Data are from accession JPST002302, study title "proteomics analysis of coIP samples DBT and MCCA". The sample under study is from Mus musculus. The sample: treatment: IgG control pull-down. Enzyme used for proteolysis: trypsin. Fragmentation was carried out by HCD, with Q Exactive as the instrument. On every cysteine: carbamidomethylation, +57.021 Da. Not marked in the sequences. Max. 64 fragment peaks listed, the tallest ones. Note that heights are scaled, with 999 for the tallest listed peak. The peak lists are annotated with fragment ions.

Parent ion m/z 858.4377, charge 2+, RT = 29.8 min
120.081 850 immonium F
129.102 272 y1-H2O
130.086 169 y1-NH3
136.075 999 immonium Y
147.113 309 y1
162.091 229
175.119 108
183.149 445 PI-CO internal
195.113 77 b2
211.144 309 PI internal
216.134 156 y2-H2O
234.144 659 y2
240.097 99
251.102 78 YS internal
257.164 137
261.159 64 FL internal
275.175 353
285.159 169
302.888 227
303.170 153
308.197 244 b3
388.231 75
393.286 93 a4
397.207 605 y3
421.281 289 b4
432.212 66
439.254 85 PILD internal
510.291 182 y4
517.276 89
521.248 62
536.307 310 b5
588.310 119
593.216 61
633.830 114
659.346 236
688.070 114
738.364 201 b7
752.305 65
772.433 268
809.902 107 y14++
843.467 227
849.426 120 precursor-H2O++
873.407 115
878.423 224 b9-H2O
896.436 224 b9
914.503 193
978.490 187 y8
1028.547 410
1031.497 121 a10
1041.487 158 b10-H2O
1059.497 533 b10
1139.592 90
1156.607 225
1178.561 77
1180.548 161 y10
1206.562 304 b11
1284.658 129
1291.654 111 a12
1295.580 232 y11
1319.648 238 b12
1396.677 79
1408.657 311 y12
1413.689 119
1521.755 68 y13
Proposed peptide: PPILDSDGTYFLYSK
Estimated probability: 90%
Other candidates: none found
Formula: C81H118N16O25; Calculated mass: 1714.8454 Da; Explained intensity: 68%; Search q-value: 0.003